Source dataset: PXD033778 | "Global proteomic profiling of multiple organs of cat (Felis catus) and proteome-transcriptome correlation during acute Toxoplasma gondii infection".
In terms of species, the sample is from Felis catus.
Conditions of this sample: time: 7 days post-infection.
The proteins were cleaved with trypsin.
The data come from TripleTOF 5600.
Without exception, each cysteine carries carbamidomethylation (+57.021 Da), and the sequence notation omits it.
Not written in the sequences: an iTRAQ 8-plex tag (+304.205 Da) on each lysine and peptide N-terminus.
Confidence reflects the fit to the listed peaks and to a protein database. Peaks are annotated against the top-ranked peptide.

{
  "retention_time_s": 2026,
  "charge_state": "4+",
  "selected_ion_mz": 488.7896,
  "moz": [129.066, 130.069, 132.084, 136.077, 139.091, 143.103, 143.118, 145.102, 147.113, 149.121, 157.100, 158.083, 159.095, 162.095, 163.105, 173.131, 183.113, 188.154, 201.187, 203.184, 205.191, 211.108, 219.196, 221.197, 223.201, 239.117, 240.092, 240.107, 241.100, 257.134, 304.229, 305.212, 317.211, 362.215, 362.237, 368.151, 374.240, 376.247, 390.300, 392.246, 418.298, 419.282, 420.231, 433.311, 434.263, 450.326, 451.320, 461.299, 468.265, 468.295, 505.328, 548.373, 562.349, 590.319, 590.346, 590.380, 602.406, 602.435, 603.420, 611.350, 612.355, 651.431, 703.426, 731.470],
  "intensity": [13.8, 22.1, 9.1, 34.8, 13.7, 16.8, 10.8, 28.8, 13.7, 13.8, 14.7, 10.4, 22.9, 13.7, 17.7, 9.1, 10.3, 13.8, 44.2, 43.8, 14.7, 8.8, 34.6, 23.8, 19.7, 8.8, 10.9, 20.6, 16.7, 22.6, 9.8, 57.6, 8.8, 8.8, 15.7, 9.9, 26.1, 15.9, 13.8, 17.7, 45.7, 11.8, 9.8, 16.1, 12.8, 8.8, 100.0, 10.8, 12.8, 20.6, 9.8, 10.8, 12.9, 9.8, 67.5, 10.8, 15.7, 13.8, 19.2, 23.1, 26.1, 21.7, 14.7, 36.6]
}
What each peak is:
mz,ion
451.320,y1 +K
611.350,y2 +C
418.298,b1 +L
731.470,b4 +ALE
433.311,y1-H2O
390.300,a1
305.212,tag ion
Assignment: LALEQQQLICK - near certain
Chemical formula: C72[13C]14H150N22[15N]2O24S | Monoisotopic mass: 1951.1386 Da | Share of listed intensity explained: 23% | Bond coverage: 4 of 10 | Source protein: Calcium homeostasis endoplasmic reticulum protein (CHERP, A0ABI8AQ02) | Organism: Felis catus | Stretches of unproven order: A2-E4, Q5-I9